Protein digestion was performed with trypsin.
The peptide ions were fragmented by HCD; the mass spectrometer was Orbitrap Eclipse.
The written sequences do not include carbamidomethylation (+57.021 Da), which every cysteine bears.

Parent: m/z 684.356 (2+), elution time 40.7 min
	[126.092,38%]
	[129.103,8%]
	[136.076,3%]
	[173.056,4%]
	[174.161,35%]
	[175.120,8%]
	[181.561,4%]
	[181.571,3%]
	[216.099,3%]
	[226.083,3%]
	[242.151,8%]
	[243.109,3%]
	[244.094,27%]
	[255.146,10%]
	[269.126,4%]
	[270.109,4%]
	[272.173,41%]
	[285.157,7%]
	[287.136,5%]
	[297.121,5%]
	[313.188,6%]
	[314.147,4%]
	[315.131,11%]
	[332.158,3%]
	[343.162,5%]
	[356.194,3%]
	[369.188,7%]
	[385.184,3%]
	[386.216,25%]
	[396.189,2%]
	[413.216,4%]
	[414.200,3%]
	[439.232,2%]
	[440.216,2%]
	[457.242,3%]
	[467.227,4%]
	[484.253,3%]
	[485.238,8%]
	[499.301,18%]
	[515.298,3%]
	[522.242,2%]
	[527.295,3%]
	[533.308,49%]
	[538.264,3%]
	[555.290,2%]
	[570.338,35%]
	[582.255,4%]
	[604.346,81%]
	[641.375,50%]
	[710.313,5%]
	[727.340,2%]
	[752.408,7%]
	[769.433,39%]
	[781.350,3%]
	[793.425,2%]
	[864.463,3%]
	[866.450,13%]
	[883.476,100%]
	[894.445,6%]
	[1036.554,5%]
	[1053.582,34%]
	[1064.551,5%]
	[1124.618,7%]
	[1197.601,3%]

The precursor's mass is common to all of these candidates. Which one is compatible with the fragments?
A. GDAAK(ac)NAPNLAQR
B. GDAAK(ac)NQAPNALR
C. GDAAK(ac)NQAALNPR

C, namely GDAAK(ac)NQAALNPR.

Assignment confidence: firm, 99%
What each peak is:
126.092 immonium K(ac)-NH3
173.056 b2
175.120 y1
216.099 a3
226.083 b3-H2O
242.151 internal AK(ac)
243.109 internal NQ
244.094 b3
255.146 y2-NH3
272.173 y2
285.157 internal K(ac)N
287.136 a4
297.121 b4-H2O
313.188 internal AAK(ac)
314.147 internal NQA
315.131 b4
356.194 internal AK(ac)N
369.188 y3-NH3
385.184 internal NQAA
386.216 y3
413.216 internal K(ac)NQ
457.242 a5
467.227 b5-H2O
484.253 internal AK(ac)NQ
485.238 b5
499.301 y4
527.295 y9^2
570.338 y5
582.255 b6-NH3
641.375 y6
710.313 b7-NH3
727.340 b7
752.408 y7-NH3
769.433 y7
781.350 b8-NH3
866.450 y8-NH3
883.476 y8
1036.554 y9-NH3
1053.582 y9
1124.618 y10